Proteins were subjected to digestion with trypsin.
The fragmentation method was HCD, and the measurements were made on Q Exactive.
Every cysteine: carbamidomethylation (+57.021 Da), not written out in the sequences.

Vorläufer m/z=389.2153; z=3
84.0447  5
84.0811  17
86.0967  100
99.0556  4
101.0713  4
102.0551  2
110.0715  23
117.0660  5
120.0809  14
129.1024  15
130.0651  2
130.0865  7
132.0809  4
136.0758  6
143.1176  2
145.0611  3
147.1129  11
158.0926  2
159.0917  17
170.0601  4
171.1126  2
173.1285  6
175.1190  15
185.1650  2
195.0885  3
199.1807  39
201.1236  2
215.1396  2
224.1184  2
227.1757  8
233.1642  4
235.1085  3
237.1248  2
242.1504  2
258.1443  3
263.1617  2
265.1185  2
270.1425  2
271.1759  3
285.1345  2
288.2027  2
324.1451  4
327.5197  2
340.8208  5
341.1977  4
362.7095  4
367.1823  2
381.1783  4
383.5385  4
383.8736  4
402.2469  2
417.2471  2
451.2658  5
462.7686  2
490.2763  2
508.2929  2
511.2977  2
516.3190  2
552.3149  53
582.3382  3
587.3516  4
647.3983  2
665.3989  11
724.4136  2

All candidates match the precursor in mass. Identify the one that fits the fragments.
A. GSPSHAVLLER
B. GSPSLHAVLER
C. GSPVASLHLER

B
The b and y ion matches total 5 for A, 9 for B and 5 for C.

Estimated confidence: 98%
Peak assignments: imm E-H2O at 84.0447; imm L/I at 86.0967; imm E at 102.0551; imm H at 110.0715; a2 at 117.0660; b2 at 145.0611; y1-NH3 at 158.0926; y1 at 175.1190; y9+++ at 341.1977; y6++ at 362.7095; parent-NH3+++ at 383.5385; parent-NH3+++ M+1 at 383.8736; y3 at 417.2471; y8++ at 462.7686; y9++ at 511.2977; y4 at 516.3190; y5 at 587.3516; y6 at 724.4136